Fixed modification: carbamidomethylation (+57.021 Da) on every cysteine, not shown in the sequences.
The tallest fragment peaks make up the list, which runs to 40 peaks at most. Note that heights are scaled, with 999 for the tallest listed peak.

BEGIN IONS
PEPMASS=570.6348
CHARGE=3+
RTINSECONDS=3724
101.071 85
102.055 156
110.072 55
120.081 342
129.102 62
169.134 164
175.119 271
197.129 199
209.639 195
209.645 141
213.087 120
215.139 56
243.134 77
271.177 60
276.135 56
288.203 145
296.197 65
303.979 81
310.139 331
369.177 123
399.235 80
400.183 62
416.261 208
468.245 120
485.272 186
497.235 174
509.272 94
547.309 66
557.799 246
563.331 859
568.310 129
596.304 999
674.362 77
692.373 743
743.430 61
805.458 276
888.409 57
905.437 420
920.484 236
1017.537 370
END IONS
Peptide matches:
- VPVGDQPPDIEFQIR	almost certain
Modified residues: none
Chemical formula: C77H120N20O24
Error: +2.4 ppm
Explained intensity: 90%
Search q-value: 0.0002
Organism: Mus musculus
Measured neutral mass: 1708.883 Da
Order taken from the database: V1-P2, G4-D5
Fragment assignments: 101.071 (immonium Q) | 102.055 (immonium E) | 120.081 (immonium F) | 169.134 (a2+) | 175.119 (y1+) | 197.129 (b2+) | 213.087 (int. PD) | 215.139 (int. IE-CO) | 243.134 (int. IE) | 271.177 (y2-NH3+) | 276.135 (int. FQ) | 288.203 (y2+) | 296.197 (b3+) | 310.139 (int. PPD) | 369.177 (int. PVGD) | 399.235 (y3-NH3+) | 400.183 (int. VGDQ) | 416.261 (y3+) | 468.245 (b5+) | 497.235 (int. PVGDQ) | 509.272 (y8++) | 557.799 (y9++) | 563.331 (y4+) | 568.310 (a6+) | 596.304 (b6+) | 674.362 (y5-H2O+) | 692.373 (y5+) | 805.458 (y6+) | 888.409 (b9-NH3+) | 905.437 (b9+) | 920.484 (y7+) | 1017.537 (y8+)

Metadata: The biological material was derived from Mus musculus. The sample: material: brain hemisphere dissociated cells; genotype: wild type (R6/2 littermate); treatment: not cross-linked; extract: oligo(dT) pull-down of RNA-bound peptides; method: Q Exactive HF, C18 nanoLC, DDA. enzyme=trypsin. Fragmentation was done with HCD.